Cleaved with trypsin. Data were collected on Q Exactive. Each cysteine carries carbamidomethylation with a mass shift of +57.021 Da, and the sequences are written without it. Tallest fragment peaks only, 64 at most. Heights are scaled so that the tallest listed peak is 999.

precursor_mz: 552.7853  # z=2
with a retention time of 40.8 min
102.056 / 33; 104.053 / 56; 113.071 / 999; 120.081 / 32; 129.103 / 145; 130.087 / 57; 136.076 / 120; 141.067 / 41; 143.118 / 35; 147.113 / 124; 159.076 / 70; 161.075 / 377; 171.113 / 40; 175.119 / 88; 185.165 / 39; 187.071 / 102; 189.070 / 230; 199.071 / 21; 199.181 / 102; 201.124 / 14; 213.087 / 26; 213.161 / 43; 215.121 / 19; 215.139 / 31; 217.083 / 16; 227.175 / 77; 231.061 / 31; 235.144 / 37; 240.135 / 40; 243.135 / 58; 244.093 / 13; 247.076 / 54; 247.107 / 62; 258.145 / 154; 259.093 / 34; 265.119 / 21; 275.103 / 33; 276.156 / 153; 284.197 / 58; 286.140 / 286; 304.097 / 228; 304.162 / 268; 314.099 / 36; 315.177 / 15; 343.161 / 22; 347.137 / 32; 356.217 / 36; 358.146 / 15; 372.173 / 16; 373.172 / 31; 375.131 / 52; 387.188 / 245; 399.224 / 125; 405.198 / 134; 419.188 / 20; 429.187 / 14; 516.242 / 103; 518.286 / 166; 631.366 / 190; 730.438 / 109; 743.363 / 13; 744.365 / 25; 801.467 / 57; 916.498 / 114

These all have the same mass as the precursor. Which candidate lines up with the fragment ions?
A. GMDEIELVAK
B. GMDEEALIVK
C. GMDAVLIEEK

GMDAVLIEEK, labeled C. b and y ion matches: 5 for A, 5 for B and 11 for C.

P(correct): 99%
Fragment assignments:
102.056	immonium E
104.053	immonium M
129.103	y1-H2O+
130.087	y1-NH3+
143.118	internal AV-CO
147.113	y1+
159.076	internal DA-CO
161.075	a2+
171.113	internal AV
185.165	internal VL-CO
187.071	internal DA
189.070	b2+
199.181	internal LI-CO
213.161	internal VL
215.139	internal IE-CO
227.175	internal LI
243.135	internal IE
247.076	internal MD
258.145	y2-H2O+
259.093	internal EE
276.156	y2+
284.197	internal AVL
286.140	internal DAV
304.097	b3+
347.137	a4+
356.217	internal LIE
375.131	b4+
387.188	y3-H2O+
399.224	internal DAVL
405.198	y3+
518.286	y4+
631.366	y5+
730.438	y6+
801.467	y7+
916.498	y8+